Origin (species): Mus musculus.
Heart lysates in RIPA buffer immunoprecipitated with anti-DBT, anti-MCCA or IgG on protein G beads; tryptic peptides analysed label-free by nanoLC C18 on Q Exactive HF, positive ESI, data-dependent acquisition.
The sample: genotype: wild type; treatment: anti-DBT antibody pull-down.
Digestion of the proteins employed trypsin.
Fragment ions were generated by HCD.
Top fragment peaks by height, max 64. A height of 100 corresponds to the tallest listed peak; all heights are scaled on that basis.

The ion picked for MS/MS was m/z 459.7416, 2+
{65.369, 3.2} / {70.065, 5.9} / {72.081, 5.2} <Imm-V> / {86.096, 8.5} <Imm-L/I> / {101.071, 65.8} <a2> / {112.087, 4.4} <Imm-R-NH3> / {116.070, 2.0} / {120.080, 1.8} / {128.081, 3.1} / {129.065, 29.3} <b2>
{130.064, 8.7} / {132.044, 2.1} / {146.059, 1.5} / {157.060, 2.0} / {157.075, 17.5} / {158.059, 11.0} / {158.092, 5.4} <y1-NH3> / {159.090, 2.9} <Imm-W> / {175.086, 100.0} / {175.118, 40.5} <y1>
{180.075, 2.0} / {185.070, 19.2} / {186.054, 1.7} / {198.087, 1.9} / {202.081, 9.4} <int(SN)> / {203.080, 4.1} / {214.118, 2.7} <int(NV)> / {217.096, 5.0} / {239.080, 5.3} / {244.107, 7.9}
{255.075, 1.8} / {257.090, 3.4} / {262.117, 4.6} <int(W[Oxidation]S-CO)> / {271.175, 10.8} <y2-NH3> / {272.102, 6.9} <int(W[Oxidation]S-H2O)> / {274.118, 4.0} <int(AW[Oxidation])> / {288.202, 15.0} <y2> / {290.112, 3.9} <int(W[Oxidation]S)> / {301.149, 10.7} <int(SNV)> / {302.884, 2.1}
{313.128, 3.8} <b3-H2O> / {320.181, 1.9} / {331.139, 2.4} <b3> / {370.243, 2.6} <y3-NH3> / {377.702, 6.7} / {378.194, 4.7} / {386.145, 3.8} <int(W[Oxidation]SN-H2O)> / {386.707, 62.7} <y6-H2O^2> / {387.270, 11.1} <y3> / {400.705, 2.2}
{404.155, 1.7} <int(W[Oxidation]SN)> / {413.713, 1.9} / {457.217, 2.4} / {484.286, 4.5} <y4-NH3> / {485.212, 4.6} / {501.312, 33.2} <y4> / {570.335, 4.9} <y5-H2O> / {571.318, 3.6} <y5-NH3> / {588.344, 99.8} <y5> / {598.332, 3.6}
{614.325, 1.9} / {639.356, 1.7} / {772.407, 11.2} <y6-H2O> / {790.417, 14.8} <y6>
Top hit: GAW[Oxidation]SNVLR
Est. probability: 0.90
Chemical formula: C40H63N13O12
Precursor error: -3.6 ppm
Backbone bonds with an ion: 6 of 7
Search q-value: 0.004
Residues whose order the peaks leave open: G1-A2